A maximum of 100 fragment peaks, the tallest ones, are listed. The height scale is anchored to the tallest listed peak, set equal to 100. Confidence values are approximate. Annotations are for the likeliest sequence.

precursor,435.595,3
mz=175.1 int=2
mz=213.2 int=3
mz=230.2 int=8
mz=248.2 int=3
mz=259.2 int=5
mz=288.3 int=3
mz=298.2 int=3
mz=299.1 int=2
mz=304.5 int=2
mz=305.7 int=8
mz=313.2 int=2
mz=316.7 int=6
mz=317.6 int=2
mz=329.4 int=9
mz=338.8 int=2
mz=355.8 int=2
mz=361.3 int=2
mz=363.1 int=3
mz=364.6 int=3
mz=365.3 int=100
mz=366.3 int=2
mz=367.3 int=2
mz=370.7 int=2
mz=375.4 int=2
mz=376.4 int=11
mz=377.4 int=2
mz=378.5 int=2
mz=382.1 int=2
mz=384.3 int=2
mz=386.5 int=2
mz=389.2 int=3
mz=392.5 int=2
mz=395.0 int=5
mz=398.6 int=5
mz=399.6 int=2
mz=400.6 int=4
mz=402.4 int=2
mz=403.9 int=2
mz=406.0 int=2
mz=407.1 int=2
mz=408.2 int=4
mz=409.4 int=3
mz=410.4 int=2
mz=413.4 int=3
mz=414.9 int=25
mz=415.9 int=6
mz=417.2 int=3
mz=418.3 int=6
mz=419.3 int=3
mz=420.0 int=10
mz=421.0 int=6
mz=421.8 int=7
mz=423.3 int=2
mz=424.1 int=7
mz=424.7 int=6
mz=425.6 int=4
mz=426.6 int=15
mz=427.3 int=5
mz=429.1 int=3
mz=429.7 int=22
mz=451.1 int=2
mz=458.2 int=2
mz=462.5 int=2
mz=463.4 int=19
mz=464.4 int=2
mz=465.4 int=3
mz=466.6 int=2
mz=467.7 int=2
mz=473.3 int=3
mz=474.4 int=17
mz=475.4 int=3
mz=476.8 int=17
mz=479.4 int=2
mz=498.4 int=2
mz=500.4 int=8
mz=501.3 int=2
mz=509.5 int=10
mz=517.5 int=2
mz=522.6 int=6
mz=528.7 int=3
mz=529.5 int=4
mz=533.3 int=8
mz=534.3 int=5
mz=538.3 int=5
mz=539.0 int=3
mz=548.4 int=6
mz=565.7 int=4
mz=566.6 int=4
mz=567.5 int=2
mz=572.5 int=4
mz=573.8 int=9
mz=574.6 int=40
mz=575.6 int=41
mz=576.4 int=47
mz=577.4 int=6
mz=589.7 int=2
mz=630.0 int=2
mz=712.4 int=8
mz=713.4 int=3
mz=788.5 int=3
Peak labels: 376.4 -> y1 +K[+229.1629], 463.4 -> y2 +S, 576.4 -> y3 +L, 788.5 -> y5 +PD, 517.5 -> b2 +[+229.1629]-MR, 365.3 -> b4^2+ +PD, 429.7 -> precursor-18^3+, 377.4 -> y1 isotope, 464.4 -> y2 isotope, 577.4 -> y3 isotope
Interpretation: [+229.1629]-MRPDLSK[+229.1629]
Confidence: 80%
Runners-up: anything else [20%]
Neutral mass: 1303.763 Da

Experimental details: The sample was taken from Homo sapiens. The enzyme used for digestion was trypsin. Setup: Orbitrap Fusion Lumos, CID. Low-resolution MS/MS; allow 0.5 m/z on fragment masses.